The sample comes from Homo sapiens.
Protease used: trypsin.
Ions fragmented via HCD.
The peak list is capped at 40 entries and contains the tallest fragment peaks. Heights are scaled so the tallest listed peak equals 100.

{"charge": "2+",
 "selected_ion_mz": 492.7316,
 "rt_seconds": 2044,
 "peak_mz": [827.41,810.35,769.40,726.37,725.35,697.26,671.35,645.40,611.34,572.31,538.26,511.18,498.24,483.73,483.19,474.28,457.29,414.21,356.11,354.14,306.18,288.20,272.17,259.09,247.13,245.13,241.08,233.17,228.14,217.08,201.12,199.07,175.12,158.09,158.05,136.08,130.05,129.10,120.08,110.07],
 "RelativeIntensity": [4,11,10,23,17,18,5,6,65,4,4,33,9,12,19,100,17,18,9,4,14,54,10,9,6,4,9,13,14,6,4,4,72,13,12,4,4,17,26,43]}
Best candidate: [Acetyl]-DTDHWLR
Match probability: 99%
Close rivals: n/a
Molecular formula: C43H61N13O14
Precursor error: +2.6 ppm
Matched intensity: 74%
Cleavages seen: 6 of 6
Species: Homo sapiens
Residues whose order the peaks leave open: none
Peak identities:
110.07,imm(H)
130.05,a1
158.05,b1
158.09,y1-NH3
175.12,y1
199.07,internal TD-H2O
217.08,internal TD
241.08,b2-H2O
259.09,b2
288.20,y2
306.18,y4^2
354.14,internal TDH
356.11,b3-H2O
414.21,y6^2
474.28,y3
483.73,parent-H2O^2
511.18,b4
611.34,y4
697.26,b5
726.37,y5
810.35,b6
827.41,y6